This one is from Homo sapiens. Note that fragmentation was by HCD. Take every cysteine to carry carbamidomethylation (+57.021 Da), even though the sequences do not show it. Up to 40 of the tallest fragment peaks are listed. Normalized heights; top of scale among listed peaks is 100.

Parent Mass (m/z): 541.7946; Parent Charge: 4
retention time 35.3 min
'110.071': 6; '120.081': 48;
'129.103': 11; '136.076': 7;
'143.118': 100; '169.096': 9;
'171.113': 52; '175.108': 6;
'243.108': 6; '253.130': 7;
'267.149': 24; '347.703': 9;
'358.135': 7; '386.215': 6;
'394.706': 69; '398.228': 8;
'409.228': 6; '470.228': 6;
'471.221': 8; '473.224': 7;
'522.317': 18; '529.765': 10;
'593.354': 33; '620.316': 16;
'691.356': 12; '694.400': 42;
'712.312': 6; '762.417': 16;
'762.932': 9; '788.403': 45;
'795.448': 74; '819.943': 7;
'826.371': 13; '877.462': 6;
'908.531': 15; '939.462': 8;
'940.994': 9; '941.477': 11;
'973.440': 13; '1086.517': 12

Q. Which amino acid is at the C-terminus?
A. Residue: histidine (H).

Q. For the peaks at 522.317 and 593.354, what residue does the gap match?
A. Subtraction gives 71.037, which matches the residue mass of alanine (A) (71.037).

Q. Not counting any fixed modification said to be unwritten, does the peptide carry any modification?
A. No, none to report.

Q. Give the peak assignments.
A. 253.13 y2 | 409.23 y3 | 522.32 y4 | 593.35 y5 | 694.40 y6 | 347.70 y6++ | 795.45 y7 | 398.23 y7++ | 908.53 y8 | 762.42 y13++ | 819.94 y14++ | 940.99 y17++ | 171.11 b2 | 143.12 a2 | 243.11 int. GAN | 358.14 int. GAND | 470.23 int. DPEK | 110.07 Imm-H | 120.08 Imm-F

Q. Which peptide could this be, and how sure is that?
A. {"AVLGANDPEKNFLTTAIRPH": 0.99}

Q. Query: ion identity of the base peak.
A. The signal at m/z 143.118 corresponds to a2, namely the first 2 residues (AV), charge 1+, minus CO.

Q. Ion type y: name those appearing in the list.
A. y2, y3, y4, y5, y6, y7, y8, y13, y14 and y17.